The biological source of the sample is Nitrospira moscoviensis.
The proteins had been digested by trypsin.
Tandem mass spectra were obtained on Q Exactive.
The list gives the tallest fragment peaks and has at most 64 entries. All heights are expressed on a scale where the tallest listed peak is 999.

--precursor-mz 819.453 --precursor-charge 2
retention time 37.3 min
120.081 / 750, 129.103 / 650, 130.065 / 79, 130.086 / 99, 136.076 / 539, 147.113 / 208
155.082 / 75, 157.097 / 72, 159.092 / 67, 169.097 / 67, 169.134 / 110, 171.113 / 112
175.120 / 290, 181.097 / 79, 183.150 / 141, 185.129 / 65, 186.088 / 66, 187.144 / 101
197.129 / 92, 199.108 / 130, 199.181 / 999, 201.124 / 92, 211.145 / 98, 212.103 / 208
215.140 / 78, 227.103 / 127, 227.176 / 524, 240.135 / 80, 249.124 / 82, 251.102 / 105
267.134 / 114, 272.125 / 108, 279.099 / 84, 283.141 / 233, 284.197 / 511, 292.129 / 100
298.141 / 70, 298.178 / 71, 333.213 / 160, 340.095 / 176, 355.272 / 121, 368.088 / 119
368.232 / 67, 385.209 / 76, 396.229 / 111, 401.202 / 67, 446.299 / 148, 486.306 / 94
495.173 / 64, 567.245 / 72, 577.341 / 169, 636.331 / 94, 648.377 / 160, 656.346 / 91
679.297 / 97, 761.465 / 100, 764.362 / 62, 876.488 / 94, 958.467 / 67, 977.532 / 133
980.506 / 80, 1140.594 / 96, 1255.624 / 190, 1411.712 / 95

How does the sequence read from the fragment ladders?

Given a precursor m/z of 819.453 and a charge of 2+, the neutral mass equals 1636.891 Da.

y ladder, starting at 19.018 for water plus a proton, read from the C-terminus:
y1 147.113: +128.095 = K
y3 333.213: +186.100 = a gap that may be S + V (this step gives no order)
y4 446.299: +113.086 = L/I
y5 577.341: +131.042 = M
y6 648.377: +71.036 = A
y7 761.465: +113.088 = L/I
y8 876.488: +115.023 = D
y9 977.532: +101.044 = T
y10 1140.594: +163.062 = Y
y11 1255.624: +115.030 = D
y? 1411.712: +156.088 = a gap that may be R, or G + V (this step gives no order)
Step from the final y ion to the whole peptide (MH+): 226.19 = a mass that would fit L/I + L/I

b ions, from the N-terminus, starting at a proton (1.007):
b2 227.176: +226.169 = a mass that would fit L/I + L/I
b3 284.197: +57.021 = G

Between the cleavages of b 284.197 and y 1255.624, by the precursor mass: 99.08 = V

That gives [226.169 Da]GVDYTDLAML[186.100 Da]K; these steps do not settle the rest. Leu and Ile weigh the same, so both are written L.

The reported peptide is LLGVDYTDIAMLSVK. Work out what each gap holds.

226.169: LL, 226.168 by calculation
186.100: SV, 186.100 by calculation
Its calculated mass is 1636.875 Da, and the precursor gives 1636.891.

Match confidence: highly likely, 90%
Peaks accounted for: a2+ = 199.181, y1-H2O+ = 129.103, immonium Y = 136.076, b2+ = 227.176, b3+ = 284.197, y1+ = 147.113, y11+ = 1255.624, y5+ = 577.341, y6+ = 648.377, y3+ = 333.213, y4+ = 446.299, y9+ = 977.532, int. LG = 171.113, int. GVD = 272.125, int. DY-CO = 251.102, y7+ = 761.465, y1-NH3+ = 130.086, y10+ = 1140.594, y13+ = 1411.712, y8+ = 876.488, int. LS = 201.124, int. DY = 279.099, int. LGVD = 385.209, int. GV = 157.097, int. TDIA = 401.202, int. IA = 185.129, int. DYTD = 495.173